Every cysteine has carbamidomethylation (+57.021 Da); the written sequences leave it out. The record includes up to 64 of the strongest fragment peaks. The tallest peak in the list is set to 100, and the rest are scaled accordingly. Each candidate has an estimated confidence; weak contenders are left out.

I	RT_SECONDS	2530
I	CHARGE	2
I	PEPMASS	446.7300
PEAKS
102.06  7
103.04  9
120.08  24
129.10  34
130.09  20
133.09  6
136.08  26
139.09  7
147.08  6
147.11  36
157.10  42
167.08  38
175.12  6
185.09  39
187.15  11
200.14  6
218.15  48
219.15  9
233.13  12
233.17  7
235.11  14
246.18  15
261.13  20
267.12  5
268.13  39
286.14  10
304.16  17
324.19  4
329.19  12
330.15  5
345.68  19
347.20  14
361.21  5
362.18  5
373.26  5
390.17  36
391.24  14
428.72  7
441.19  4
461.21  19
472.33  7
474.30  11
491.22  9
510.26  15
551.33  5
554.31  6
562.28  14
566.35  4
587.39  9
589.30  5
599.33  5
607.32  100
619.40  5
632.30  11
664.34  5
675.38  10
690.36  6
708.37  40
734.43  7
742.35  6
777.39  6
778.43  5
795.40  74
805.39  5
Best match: PSTPYEAK - 0.99
Elemental formula: C40H61N9O14
Calculated mass: 891.4338 Da
Matched intensity: 73%
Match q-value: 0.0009
Taxon: Brochothrix thermosphacta
Termini: one end was not made by the enzyme
Stretches of unproven order: none
Peak identities: 102.06 = Imm-E | 129.10 = y1-H2O | 130.09 = y1-NH3 | 136.08 = Imm-Y | 147.11 = y1 | 157.10 = a2 | 167.08 = b2-H2O | 185.09 = b2 | 200.14 = y2-H2O | 218.15 = y2 | 233.13 = PY-CO internal | 261.13 = PY internal | 268.13 = b3-H2O | 286.14 = b3 | 304.16 = y5²⁺ | 329.19 = y3-H2O | 345.68 = y6-H2O²⁺ | 347.20 = y3 | 362.18 = TPY internal | 390.17 = PYE internal | 461.21 = PYEA internal | 491.22 = TPYE internal | 510.26 = y4 | 589.30 = y5-H2O | 607.32 = y5 | 690.36 = y6-H2O | 708.37 = y6 | 777.39 = y7-H2O | 795.40 = y7

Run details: Sample conditions: material: bacterial cells; medium: meat simulation medium; time: exponential growth phase. Proteolytic enzyme: trypsin. Fragmentation by HCD; spectra measured on Q Exactive HF-X.